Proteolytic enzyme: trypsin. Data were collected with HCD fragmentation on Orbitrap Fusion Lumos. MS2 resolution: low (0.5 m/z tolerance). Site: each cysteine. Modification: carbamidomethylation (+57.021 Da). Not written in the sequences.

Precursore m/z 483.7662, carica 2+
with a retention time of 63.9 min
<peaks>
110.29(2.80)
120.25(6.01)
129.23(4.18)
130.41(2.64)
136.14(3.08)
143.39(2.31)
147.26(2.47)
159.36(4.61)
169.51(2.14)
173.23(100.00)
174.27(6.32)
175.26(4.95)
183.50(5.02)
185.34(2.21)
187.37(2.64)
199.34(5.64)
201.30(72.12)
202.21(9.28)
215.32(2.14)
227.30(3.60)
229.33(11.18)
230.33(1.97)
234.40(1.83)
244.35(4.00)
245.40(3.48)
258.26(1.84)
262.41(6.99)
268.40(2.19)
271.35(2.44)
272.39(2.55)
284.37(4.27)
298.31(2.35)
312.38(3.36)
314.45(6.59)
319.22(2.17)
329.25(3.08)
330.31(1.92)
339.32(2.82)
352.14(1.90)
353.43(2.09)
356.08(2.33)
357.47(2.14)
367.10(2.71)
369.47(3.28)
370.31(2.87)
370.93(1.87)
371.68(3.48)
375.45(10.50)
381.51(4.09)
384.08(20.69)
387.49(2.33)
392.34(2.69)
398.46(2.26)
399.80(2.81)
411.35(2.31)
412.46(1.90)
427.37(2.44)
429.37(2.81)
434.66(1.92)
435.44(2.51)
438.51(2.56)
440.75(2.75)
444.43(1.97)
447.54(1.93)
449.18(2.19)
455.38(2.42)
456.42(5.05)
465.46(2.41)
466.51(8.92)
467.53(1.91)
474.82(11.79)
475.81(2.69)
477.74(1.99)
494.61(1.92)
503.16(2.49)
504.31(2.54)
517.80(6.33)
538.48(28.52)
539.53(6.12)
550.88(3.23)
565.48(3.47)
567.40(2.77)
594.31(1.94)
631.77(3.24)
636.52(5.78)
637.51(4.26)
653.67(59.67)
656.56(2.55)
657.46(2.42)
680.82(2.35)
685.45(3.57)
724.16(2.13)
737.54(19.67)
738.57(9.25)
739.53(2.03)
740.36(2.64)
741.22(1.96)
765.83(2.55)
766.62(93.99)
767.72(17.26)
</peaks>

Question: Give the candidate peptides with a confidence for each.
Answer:
1) SILDYISR (99%)

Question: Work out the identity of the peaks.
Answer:
a2: 173.23
y6: 766.62
b2: 201.30
y5: 653.67
y4: 538.48
y6 2+: 384.08
y6 13C: 767.72
parent-H2O 2+: 474.82
y3: 375.45
y2: 262.41
b3: 314.45
y4 13C: 539.53
y5-NH3: 636.52
y2-H2O: 244.35
b4: 429.37